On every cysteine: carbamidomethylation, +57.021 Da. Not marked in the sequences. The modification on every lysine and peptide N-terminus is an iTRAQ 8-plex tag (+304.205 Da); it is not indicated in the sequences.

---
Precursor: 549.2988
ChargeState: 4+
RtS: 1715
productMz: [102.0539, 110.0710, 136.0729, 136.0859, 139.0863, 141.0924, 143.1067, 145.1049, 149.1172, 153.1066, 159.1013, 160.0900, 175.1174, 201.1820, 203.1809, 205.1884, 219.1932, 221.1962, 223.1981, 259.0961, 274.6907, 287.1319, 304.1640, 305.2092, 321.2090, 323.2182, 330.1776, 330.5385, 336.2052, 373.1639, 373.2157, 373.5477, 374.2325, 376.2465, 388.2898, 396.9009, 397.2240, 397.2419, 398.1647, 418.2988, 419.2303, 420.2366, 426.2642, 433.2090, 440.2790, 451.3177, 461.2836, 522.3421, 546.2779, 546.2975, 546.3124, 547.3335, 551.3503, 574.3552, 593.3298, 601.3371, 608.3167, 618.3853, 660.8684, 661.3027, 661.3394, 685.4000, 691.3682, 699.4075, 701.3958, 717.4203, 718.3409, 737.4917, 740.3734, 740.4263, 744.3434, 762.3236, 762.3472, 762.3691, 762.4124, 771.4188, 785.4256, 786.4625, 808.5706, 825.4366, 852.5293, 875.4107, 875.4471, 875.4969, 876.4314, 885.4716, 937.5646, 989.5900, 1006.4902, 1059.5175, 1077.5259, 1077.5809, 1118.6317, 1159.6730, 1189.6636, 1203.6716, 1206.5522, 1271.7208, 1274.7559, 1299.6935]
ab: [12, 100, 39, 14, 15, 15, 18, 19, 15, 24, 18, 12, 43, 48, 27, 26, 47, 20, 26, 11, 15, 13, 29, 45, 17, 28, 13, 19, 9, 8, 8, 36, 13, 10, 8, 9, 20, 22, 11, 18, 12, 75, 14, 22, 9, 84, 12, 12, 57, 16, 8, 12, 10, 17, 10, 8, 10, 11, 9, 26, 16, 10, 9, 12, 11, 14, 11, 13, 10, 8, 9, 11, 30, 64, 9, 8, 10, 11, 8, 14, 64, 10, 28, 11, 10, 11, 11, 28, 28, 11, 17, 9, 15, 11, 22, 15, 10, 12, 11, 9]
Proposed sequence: NKHEAMITDLEER (0.99)
Modifications: only the fixed ones
Precursor mass error: -0.6 ppm
Explained intensity: 23%
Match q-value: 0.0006
Source protein: Myosin-9 (MYH9, A0ABI7YXZ1)
Position in protein: 1044-1056
Fragment ions:
- 102.05: imm. E
- 110.07: imm. H
- 175.12: y1
- 287.13: y2-17
- 304.16: y2
- 396.90: b5^3+
- 433.21: y3
- 546.30: y4
- 661.30: y5
- 699.41: internal KHE
- 744.34: y6-18
- 762.37: y6
- 875.45: y7
- 1006.49: y8
- 1059.52: y9-18
- 1077.53: y9
- 1206.55: y10

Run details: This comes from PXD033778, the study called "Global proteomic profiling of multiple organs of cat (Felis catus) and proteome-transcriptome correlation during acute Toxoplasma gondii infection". The sample originates from Felis catus. Recorded for this sample: time: 7 days post-infection. The protease here was trypsin. The mass spectrometer used for acquisition was TripleTOF 5600.